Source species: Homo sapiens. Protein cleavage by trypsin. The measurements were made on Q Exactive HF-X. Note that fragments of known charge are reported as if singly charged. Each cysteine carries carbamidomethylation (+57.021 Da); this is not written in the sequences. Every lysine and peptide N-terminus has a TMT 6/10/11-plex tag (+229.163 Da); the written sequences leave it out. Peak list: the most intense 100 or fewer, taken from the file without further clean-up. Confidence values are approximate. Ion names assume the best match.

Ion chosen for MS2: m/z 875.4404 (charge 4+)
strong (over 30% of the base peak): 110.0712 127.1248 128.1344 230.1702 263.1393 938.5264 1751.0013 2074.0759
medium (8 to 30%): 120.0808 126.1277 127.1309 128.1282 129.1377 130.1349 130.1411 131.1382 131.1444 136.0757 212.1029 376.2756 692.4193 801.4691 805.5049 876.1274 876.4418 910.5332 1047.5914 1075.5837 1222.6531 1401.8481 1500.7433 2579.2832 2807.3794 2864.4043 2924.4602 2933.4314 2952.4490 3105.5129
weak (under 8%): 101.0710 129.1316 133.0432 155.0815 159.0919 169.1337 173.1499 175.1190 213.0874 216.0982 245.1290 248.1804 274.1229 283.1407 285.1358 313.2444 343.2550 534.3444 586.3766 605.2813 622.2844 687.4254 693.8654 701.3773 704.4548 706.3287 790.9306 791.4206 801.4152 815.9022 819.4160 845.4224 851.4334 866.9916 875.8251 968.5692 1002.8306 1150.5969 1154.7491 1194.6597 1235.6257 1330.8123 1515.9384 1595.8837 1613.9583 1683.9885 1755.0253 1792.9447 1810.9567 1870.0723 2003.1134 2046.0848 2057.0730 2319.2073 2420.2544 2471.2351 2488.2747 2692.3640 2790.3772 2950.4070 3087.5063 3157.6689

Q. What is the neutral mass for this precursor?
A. 3497.732 Da, obtained as 4 × (m/z − 1.00728).

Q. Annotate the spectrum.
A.
- 263.14: y2 +PF
- 586.38: b4
- 687.43: b5 +T
- 801.47: b6 +N
- 938.53: b7 +H
- 1075.58: b8 +H
- 1222.65: b9 +F
- 1500.74: b11 +YD
- 2074.08: b14 +ESK
- 2579.28: b18
- 2692.36: b19 +L
- 2807.38: b20 +D
- 2864.40: b21 +G
- 245.13: y2-H2O
- 1150.60: b16-H2O²⁺
- 2790.38: b20-NH3
- 2933.43: b22-H2O
- 3105.51: b24-H2O
- 910.53: a7
- 1047.59: a8
- 1194.66: a9
- 2046.08: a14
- 216.10: int TN
- 274.12: int CL
- 285.14: int HF
- 110.07: H immonium
- 120.08: F immonium
- 133.04: C(cam) immonium
- 136.08: Y immonium
- 230.17: intact tag
- 126.13: tag reporter
- 127.12: tag reporter
- 127.13: tag reporter
- 128.13: tag reporter
- 128.13: tag reporter
- 129.13: tag reporter
- 129.14: tag reporter
- 130.13: tag reporter
- 130.14: tag reporter
- 131.14: tag reporter
- 131.14: tag reporter

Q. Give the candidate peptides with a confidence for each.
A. GVSLTNHHFYDESKPFTCLDGSATIPF
ID confidence: confident, 99%
Could also be: none

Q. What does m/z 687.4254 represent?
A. The peak at m/z 687.4254 is the ion b5, which here means the first 5 residues (GVSLT), charge 1+.